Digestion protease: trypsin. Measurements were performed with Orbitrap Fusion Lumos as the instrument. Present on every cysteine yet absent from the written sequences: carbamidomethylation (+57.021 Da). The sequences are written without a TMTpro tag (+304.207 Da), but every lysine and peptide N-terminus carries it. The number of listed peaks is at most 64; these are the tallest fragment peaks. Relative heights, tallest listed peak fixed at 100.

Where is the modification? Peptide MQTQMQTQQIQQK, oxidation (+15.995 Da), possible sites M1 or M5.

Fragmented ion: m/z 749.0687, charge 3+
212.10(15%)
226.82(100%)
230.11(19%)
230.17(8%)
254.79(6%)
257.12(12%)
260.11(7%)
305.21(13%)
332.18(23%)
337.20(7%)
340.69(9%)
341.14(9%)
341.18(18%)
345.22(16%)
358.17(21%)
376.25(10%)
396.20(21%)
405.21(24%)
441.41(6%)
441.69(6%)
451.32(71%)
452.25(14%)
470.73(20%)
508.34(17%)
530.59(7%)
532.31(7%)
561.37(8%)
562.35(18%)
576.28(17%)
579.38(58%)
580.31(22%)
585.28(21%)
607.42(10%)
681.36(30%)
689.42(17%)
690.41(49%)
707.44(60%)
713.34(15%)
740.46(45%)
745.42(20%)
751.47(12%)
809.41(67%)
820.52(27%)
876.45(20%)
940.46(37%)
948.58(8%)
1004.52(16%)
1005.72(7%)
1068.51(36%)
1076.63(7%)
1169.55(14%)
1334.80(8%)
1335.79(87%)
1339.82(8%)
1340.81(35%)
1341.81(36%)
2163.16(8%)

There is a fit between b2 at 580.31, b3 at 681.36 and b4 at 809.41 and M1, and none between b2 at 580.31, b3 at 681.36 and b4 at 809.41 and M5. The modification resides on M1; written in full, M[Oxidation]QTQMQTQQIQQK.

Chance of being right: 0.99
Fragment assignments: 451.32: y1, 809.41: b4, 707.44: y3, 579.38: y2, 690.41: y3-NH3, 940.46: b5, 1068.51: b6, 681.36: b3, 820.52: y4, 580.31: b2, 358.17: int(QTQ), 876.45: b5-CH4SO, 745.42: b4-CH4SO, 562.35: y2-NH3, 689.42: y3-H2O, 1004.52: b6-CH4SO, 1169.55: b7, 452.25: b1, 305.21: intact tag, 561.37: y2-H2O, 948.58: y5, 1076.63: y6